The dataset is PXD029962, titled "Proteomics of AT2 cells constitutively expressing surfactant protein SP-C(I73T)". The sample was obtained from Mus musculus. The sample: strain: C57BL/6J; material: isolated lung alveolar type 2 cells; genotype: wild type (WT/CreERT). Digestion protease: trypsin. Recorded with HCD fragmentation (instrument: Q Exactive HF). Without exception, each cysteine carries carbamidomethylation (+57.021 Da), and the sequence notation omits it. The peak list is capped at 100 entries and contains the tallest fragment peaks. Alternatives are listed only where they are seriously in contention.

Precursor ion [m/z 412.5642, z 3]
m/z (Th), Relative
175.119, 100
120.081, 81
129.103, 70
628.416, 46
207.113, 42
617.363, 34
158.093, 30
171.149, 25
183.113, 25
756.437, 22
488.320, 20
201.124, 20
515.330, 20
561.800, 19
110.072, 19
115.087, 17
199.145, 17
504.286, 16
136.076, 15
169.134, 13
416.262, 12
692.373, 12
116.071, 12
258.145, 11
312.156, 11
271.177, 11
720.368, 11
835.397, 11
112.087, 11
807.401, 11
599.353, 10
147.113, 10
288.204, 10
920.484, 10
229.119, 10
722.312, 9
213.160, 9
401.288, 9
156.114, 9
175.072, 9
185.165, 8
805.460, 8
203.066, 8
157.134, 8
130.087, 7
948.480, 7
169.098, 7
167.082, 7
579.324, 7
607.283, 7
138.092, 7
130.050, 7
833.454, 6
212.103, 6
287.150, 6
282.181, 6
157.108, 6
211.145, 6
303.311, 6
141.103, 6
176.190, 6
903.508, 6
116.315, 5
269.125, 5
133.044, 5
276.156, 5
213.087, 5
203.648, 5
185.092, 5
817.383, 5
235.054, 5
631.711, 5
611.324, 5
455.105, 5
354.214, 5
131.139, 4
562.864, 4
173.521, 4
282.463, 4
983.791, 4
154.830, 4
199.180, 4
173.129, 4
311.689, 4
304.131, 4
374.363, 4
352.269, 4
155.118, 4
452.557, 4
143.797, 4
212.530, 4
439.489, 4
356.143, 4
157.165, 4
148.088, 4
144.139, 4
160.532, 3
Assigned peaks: 112.09 imm R-NH3, 120.08 imm F, 157.11 y(1)-H2O, 158.09 y(1)-NH3, 175.12 y(1), 201.12 a(2), 229.12 b(2), 271.18 y(2)-NH3, 288.20 y(2), 401.29 y(3), 488.32 y(4), 504.29 y(8)++, 561.80 y(9)++, 599.35 y(5)-H2O, 617.36 y(5), 756.44 y(6)-NH3, 807.40 a(7), 817.38 b(7)-H2O, 835.40 b(7), 903.51 y(7)-NH3, 920.48 a(8), 948.48 b(8)
Rank 1: LDSFRESILR, firm
Formula: C54H90N16O17 | Monoisotopic mass: 1234.6670 Da | Precursor mass error: +3.1 ppm | Explained intensity: 40% | Protein match: Fatty acid synthase (Fasn, P19096) | Location: 513-522 | Neutral mass: 1234.671 Da